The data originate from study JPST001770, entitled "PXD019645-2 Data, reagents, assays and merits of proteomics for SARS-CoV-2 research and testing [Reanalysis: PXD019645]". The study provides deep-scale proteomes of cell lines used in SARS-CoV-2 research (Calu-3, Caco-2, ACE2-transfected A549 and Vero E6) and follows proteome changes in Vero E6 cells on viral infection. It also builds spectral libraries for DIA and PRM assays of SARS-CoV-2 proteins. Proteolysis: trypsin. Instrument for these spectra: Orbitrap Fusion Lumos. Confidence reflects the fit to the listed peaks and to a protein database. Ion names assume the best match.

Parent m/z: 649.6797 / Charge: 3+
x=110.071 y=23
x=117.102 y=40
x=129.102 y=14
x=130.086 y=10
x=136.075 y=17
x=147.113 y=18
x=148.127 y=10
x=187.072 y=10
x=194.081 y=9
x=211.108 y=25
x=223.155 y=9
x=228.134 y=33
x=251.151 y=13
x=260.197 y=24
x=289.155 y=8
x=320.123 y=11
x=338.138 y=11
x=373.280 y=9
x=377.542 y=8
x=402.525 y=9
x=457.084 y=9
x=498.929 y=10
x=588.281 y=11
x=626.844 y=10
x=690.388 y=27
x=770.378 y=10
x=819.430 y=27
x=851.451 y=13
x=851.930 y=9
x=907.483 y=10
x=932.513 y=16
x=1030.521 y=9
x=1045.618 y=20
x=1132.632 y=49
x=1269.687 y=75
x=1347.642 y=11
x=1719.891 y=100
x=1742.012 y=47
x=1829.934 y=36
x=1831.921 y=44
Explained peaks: 147.113 -> y1 +K; 260.197 -> y2 +L; 373.280 -> y3 +L; 690.388 -> y6 +MGE; 819.430 -> y7 +E; 932.513 -> y8 +L; 1132.632 -> y10 +SL; 1269.687 -> y11 +H; 1719.891 -> y15; 228.134 -> b2 +VQ; 129.102 -> y1-H2O; 130.086 -> y1-NH3; 851.451 -> y15-H2O(2+); 851.930 -> y15-NH3(2+); 1829.934 -> y16-H2O; 211.108 -> b2-NH3; 187.072 -> GE internal; 223.155 -> LH-CO internal; 251.151 -> LH internal; 110.071 -> immonium H; 136.075 -> immonium Y
Candidates, best first:
1. VQSSYLHSLLEMGELLK, 0.99
PTMs: none; Elemental formula: C87H143N21O27S; Mass error: -0.5 ppm; Explained intensity: 65%; Backbone bonds with an ion: 9 of 16; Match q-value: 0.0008